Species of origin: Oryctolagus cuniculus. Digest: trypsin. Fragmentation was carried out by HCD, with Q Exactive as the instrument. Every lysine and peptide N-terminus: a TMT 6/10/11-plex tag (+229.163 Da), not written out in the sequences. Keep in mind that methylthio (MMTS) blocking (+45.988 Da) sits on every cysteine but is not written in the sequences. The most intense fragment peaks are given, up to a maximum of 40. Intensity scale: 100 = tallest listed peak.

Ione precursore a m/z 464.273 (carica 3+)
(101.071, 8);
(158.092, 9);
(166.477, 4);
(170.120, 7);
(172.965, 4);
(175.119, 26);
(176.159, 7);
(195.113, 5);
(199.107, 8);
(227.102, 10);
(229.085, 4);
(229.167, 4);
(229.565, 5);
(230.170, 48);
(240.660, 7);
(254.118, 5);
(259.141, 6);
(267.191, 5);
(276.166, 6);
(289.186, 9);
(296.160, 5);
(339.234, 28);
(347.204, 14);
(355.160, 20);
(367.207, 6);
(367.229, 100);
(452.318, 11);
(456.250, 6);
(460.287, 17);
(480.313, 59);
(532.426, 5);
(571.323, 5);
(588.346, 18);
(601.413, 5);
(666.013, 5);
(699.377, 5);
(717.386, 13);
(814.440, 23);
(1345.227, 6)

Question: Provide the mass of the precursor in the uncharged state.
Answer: 1389.797 Da, found by subtracting 1.00728 from the m/z and multiplying the difference by 3.

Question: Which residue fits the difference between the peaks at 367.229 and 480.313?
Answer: With a residue mass of 113.084, leucine or isoleucine (L/I) matches the gap of 113.084.

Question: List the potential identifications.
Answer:
* HLPPEQLATR, 0.99

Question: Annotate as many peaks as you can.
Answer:
367.229  b1
480.313  b2
230.170  tag ion
339.234  a1
175.119  y1
814.440  y7
355.160  int(PEQ)
588.346  y5
460.287  y4
347.204  y3
717.386  y6
452.318  a2
227.102  int(PE)
158.092  y1-NH3
289.186  b3²⁺
101.071  Imm-Q
199.107  int(PE-CO)
240.660  b2²⁺
456.250  y8²⁺
259.141  y2-NH3
276.166  y2
571.323  y5-NH3
195.113  int(PP)
699.377  y6-H2O

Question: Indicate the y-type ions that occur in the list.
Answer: y1, y2, y3, y4, y5, y6, y7 and y8.

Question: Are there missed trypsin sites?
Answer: Missed cleavages: none.

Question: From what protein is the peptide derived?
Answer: Succinate dehydrogenase [ubiquinone] flavoprotein subunit, mitochondrial (SDHA, G1U7G6), residues 392 to 401.